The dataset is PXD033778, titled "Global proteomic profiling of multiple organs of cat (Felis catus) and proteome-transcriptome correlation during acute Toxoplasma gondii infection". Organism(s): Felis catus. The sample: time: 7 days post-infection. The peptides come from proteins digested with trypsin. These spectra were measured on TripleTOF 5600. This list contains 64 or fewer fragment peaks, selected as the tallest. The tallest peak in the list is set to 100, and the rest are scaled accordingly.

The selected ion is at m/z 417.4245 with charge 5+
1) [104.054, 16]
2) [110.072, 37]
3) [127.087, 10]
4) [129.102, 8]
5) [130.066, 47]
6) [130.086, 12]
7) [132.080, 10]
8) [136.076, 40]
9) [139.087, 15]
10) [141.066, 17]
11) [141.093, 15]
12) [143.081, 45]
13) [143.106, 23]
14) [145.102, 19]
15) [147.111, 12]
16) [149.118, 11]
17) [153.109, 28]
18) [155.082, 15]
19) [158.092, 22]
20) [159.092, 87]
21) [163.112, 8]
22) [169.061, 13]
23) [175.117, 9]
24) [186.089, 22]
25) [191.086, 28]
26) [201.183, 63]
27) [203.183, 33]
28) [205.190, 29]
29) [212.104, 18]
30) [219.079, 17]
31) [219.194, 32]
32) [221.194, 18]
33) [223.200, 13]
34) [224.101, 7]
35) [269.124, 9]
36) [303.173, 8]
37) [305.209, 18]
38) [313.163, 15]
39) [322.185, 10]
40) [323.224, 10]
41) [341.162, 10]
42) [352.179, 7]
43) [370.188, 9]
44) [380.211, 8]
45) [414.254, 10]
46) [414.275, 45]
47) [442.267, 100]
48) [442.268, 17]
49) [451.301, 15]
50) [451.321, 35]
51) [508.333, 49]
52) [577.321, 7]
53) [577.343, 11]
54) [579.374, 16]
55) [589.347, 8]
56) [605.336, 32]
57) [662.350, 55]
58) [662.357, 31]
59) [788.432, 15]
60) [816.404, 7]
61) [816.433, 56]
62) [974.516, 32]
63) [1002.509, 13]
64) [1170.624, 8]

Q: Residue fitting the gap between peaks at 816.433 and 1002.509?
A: Gap 186.076: tryptophan (W), residue mass 186.079.

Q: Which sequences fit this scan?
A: (+304.21)-HYGPGWVSMANAGK(+304.21)
ID confidence: very strong

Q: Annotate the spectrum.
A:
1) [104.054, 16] [immonium M]
2) [110.072, 37] [immonium H]
3) [127.087, 10] [?]
4) [129.102, 8] [?]
5) [130.066, 47] [?]
6) [130.086, 12] [?]
7) [132.080, 10] [?]
8) [136.076, 40] [immonium Y]
9) [139.087, 15] [?]
10) [141.066, 17] [?]
11) [141.093, 15] [?]
12) [143.081, 45] [?]
13) [143.106, 23] [?]
14) [145.102, 19] [?]
15) [147.111, 12] [?]
16) [149.118, 11] [?]
17) [153.109, 28] [?]
18) [155.082, 15] [?]
19) [158.092, 22] [?]
20) [159.092, 87] [immonium W]
21) [163.112, 8] [?]
22) [169.061, 13] [?]
23) [175.117, 9] [?]
24) [186.089, 22] [?]
25) [191.086, 28] [?]
26) [201.183, 63] [?]
27) [203.183, 33] [?]
28) [205.190, 29] [?]
29) [212.104, 18] [int GPG]
30) [219.079, 17] [?]
31) [219.194, 32] [?]
32) [221.194, 18] [?]
33) [223.200, 13] [?]
34) [224.101, 7] [?]
35) [269.124, 9] [?]
36) [303.173, 8] [b2^2]
37) [305.209, 18] [?]
38) [313.163, 15] [?]
39) [322.185, 10] [?]
40) [323.224, 10] [?]
41) [341.162, 10] [int PGW]
42) [352.179, 7] [?]
43) [370.188, 9] [?]
44) [380.211, 8] [b4^2]
45) [414.254, 10] [?]
46) [414.275, 45] [a1]
47) [442.267, 100] [?]
48) [442.268, 17] [b1]
49) [451.301, 15] [?]
50) [451.321, 35] [y1]
51) [508.333, 49] [y2]
52) [577.321, 7] [?]
53) [577.343, 11] [a2]
54) [579.374, 16] [y3]
55) [589.347, 8] [?]
56) [605.336, 32] [b2]
57) [662.350, 55] [?]
58) [662.357, 31] [b3]
59) [788.432, 15] [a5]
60) [816.404, 7] [?]
61) [816.433, 56] [b5]
62) [974.516, 32] [a6]
63) [1002.509, 13] [b6]
64) [1170.624, 8] [?]

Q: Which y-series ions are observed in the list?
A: y1, y2 and y3.

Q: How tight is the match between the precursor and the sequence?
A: The expected m/z is 417.4259, making the error -3.3 ppm.